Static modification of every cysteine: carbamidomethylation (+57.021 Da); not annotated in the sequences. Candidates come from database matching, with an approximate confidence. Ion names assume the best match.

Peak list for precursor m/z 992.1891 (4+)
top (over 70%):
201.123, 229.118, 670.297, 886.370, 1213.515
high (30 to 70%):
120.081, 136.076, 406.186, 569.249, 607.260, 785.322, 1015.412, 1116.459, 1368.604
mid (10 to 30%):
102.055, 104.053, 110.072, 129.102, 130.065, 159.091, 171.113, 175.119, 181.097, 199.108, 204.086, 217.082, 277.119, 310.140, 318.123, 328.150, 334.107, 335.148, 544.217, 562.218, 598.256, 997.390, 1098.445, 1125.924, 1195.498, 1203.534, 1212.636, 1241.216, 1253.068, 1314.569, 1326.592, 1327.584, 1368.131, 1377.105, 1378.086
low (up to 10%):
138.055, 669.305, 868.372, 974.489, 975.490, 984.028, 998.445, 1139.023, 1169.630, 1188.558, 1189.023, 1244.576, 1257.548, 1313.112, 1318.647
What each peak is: {"102.055": "imm(E)", "104.053": "imm(M)", "110.072": "imm(H)", "120.081": "imm(F)", "136.076": "imm(Y)", "159.091": "imm(W)", "171.113": "internal TP-CO", "175.119": "y1", "181.097": "internal TP-H2O", "199.108": "internal TP", "201.123": "a2", "217.082": "internal TD", "229.118": "b2", "277.119": "internal EF", "310.140": "internal PTE-H2O", "318.123": "y2-NH3", "328.150": "internal PTE", "334.107": "internal MSD", "335.148": "y2", "406.186": "y3", "562.218": "b5", "569.249": "y4", "598.256": "y10-H2O^2", "607.260": "y10^2", "670.297": "y5", "785.322": "y6", "886.370": "y7", "998.445": "y17-NH3^2", "1015.412": "y8", "1098.445": "y9-H2O", "1116.459": "y9", "1195.498": "y10-H2O", "1213.515": "y10", "1253.068": "b21^2", "1314.569": "y11", "1326.592": "b22^2", "1368.604": "b23-NH3^2", "1377.105": "b23^2"}
ID: VEMSDMSFSKDWSFYILAHTEFTPTETDTYACR
Confidence: very likely
Share of listed intensity explained: 81%; Protein match: Beta-2-microglobulin (B2m, P01887); Protein positions: 69-101; Protein's organism: Mus musculus; Residues whose order the peaks leave open: V1-E2, M3-D5, M6-E21

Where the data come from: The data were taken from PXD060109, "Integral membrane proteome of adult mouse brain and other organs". Species: Mus musculus. Recorded for this sample: genotype: wild type; material: intestine; extract: integral membrane fraction (carbonate-extracted); time: adult. The proteins underwent trypsin digestion.